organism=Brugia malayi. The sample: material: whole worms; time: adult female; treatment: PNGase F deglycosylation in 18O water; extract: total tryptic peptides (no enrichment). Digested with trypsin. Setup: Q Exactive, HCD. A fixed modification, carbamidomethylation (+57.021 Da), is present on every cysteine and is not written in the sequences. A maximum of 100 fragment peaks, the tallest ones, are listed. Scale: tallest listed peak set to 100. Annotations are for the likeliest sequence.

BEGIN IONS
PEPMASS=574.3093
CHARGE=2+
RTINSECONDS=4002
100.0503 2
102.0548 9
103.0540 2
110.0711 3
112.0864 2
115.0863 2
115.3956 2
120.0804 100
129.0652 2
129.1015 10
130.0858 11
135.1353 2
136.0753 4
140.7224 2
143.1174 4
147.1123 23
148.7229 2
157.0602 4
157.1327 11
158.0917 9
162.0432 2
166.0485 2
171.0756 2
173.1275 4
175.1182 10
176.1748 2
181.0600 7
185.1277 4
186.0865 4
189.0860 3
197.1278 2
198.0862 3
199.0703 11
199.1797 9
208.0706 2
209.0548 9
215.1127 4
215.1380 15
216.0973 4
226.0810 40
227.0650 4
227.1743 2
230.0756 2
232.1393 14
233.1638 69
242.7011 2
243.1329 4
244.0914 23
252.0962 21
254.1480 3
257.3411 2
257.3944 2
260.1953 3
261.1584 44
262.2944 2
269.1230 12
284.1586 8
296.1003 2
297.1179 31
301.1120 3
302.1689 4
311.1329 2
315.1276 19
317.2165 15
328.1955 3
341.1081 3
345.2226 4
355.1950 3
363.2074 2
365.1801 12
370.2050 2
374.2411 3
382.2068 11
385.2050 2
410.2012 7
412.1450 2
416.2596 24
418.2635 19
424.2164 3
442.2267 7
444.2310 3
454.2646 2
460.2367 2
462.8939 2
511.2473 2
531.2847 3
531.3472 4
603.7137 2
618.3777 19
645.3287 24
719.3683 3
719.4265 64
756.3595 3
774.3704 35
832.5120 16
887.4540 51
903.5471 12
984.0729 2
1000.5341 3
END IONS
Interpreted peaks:
175.1182	y1
232.1393	y2
345.2226	y3
416.2596	y4
531.2847	y5
645.3287	y6
774.3704	y7
887.4540	y8
444.2310	y8^2
1000.5341	y9
261.1584	b2
374.2411	b3
158.0917	y1-17
215.1127	y2-17
328.1955	y3-17
756.3595	y7-18
233.1638	a2
157.1327	int. AI-28
185.1277	int. AI
199.1797	int. LI-28
215.1380	int. IE-28
227.1743	int. LI
230.0756	int. ND
243.1329	int. IE
301.1120	int. NDA
102.0548	imm(E)
112.0864	imm(R-17)
120.0804	imm(F)
Top hit: FLIENDAIGR - near certain, 99%
Modified residues: none
Formula: C51H82N14O16
Mass error: +0.6 ppm
Matched intensity: 47%
Protein's organism: Brugia malayi
Observed mass: 1146.604 Da
Order taken from the database: none
Likely also present: ENAITSITGIK (2+, m/z 573.82): y1 147.1123, b2 244.0914, y2 260.1953, b3 315.1276, y3 317.2165, y4 418.2635, y5 531.3472, y6 618.3777, y7 719.4265, y8 832.5120, y9 903.5471